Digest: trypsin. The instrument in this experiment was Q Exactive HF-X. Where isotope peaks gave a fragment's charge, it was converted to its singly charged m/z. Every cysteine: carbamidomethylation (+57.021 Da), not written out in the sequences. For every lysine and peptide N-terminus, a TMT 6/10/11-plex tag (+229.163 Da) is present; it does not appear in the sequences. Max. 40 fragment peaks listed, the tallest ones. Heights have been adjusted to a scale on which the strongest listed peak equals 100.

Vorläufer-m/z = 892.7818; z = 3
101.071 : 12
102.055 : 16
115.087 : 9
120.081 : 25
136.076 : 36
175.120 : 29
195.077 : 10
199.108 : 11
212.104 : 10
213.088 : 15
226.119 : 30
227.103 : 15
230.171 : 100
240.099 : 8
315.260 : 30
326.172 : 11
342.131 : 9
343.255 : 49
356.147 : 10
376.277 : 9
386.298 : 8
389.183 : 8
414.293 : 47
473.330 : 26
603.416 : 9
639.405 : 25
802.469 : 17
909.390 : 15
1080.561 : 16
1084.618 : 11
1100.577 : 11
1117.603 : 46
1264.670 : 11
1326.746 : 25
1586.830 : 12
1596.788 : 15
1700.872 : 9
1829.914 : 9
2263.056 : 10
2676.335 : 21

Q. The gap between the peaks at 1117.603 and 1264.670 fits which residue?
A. A difference of 147.067 is observed; it matches phenylalanine (F), residue mass 147.068.

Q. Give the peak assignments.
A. 175.120 = y1; 603.416 = y3; 1117.603 = y7; 1264.670 = y8; 1596.788 = y11; 2263.056 = y16; 343.255 = b1; 414.293 = b2; 639.405 = b4; 802.469 = b5; 1080.561 = b7; 1100.577 = y7-NH3; 315.260 = a1; 386.298 = a2; 2676.335 = precursor; 226.119 = internal PQ; 389.183 = internal PQY; 101.071 = imm Q; 102.055 = imm E; 120.081 = imm F; 136.076 = imm Y; 230.171 = whole tag

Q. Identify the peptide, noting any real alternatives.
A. {"IAPQYYDMSNFPQCEAKR": "confident, 99%"}

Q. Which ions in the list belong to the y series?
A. y1, y3, y7, y8, y11 and y16.

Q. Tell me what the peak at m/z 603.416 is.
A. m/z 603.416 corresponds to y3, i.e. the last 3 residues (AKR), charge 1+.

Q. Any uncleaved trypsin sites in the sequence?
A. 1 left uncut: after K17.

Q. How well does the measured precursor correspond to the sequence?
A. Calculation gives m/z 892.7820, hence an error of -0.2 ppm.